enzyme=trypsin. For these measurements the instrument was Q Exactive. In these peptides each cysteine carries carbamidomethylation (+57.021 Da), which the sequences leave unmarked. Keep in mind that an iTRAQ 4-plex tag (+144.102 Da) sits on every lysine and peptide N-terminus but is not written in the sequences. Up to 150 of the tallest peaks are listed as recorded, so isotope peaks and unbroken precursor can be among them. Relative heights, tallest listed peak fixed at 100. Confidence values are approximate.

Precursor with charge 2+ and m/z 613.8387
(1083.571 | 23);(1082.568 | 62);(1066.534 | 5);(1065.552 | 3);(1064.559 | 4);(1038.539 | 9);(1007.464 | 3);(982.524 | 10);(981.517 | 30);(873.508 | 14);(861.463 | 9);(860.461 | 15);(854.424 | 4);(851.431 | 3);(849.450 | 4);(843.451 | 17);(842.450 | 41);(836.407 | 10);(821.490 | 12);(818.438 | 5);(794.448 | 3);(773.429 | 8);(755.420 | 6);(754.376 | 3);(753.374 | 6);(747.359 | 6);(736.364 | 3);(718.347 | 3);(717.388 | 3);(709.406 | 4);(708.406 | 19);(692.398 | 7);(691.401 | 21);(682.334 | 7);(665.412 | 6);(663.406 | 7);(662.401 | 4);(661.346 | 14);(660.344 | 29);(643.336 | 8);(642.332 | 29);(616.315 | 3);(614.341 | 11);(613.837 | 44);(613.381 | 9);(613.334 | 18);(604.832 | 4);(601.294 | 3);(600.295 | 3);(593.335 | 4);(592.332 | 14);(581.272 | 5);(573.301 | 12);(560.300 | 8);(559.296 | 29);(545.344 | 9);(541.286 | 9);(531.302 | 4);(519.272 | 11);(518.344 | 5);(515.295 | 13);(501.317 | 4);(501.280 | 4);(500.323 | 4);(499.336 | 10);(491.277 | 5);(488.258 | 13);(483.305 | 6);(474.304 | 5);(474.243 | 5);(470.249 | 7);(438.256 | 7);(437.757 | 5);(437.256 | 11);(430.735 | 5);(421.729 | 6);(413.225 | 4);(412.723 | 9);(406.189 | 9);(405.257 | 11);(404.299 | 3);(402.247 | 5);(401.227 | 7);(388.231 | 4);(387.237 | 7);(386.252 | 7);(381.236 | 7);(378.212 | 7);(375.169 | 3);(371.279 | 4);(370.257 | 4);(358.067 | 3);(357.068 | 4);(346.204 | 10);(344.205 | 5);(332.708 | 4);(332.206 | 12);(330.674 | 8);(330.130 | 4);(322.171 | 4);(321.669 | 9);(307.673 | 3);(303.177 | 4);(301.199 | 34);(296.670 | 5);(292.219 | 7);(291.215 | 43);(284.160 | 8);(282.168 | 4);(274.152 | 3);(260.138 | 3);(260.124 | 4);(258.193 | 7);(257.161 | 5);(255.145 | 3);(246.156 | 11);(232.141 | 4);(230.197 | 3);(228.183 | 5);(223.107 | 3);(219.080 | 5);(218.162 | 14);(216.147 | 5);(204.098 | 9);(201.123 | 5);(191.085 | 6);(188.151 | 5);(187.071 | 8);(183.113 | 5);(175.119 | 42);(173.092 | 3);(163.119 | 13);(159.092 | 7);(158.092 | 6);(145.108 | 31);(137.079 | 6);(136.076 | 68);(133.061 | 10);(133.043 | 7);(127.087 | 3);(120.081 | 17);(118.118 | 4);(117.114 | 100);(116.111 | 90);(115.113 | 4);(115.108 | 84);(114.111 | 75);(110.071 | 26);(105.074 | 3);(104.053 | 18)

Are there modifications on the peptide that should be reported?
Modifications to report: none.

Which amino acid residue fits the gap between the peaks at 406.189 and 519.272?
Measured gap 113.083 versus residue mass 113.084: a match to leucine or isoleucine (L/I).

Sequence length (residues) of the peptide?
9 residues.

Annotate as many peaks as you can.
y1 +R 175.119
y4 +TVV 474.304
y5 +A 545.344
y6 +Y 708.406
y7 +L 821.490
y8 +C 981.517
b1 +T 246.156
b2 +C 406.189
b3 +L 519.272
b4 +Y 682.334
b5 +A 753.374
b6 +T 854.424
y1-NH3 158.092
y2-NH3 257.161
y7-H2O(2+) 402.247
b6-H2O 836.407
a1 218.162
a3 491.277
p-H2O(2+) 604.832
p(2+) 613.837
immonium C(cam) 133.043
immonium Y 136.076
tag ion 145.108
reporter 114.111
reporter 115.108
reporter 115.113
reporter 116.111
reporter 117.114
reporter M+1 118.118
immonium Y M+1 137.079
p(2+) M+1 614.341
y6 M+1 709.406
b5 M+1 754.376
y8 M+1 982.524

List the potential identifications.
TCLYATVVR (0.99)